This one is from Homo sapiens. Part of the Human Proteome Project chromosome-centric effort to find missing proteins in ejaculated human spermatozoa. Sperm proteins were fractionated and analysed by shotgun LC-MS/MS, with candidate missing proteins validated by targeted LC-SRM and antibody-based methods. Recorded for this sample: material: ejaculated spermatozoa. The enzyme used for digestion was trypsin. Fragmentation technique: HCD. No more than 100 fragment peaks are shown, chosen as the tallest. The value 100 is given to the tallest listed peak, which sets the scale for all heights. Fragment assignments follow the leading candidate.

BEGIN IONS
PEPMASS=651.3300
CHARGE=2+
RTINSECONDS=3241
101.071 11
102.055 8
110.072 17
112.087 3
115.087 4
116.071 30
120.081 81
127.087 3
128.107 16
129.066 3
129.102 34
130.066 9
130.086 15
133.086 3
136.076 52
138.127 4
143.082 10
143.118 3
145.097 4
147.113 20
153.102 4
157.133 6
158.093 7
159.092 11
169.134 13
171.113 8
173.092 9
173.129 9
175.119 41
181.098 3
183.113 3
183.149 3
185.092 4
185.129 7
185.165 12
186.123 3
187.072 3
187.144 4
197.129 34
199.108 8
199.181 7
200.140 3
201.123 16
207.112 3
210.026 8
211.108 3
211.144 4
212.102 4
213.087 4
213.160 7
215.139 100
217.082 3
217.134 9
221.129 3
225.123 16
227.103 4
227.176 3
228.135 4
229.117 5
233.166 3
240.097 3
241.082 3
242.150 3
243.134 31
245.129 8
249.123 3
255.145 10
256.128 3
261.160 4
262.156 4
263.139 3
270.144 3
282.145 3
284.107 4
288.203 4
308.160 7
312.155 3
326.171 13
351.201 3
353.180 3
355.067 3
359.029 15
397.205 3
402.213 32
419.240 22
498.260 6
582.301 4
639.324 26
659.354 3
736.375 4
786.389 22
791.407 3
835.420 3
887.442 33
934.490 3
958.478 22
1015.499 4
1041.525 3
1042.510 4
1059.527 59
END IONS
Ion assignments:
215.139	a2+
120.081	immonium F
1059.527	y9+
136.076	immonium Y
175.119	y1+
887.442	y7+
402.213	y3-NH3+
243.134	b2+
116.071	a1+
639.324	y5+
786.389	y6+
958.478	y8+
419.240	y3+
225.123	b2-H2O+
201.123	int VT
326.171	b3-H2O+
217.134	int PF-CO
173.129	int VT-CO
173.092	int TA
245.129	int PF
158.093	y1-NH3+
498.260	b5-H2O+
145.097	int TA-CO
582.301	y4+
249.123	int TF
397.205	b4-H2O+
183.113	int VT-H2O
221.129	int TF-CO
112.087	immonium R-NH3
What it could be:
  [+42.0106]-TVTATFGYPFR: 0.99
Modified residues: acetylation on the N-terminus
Chemical formula: C62H88N14O17
Calculated monoisotopic mass: 1300.6452 Da
Cleavages seen: 8 of 10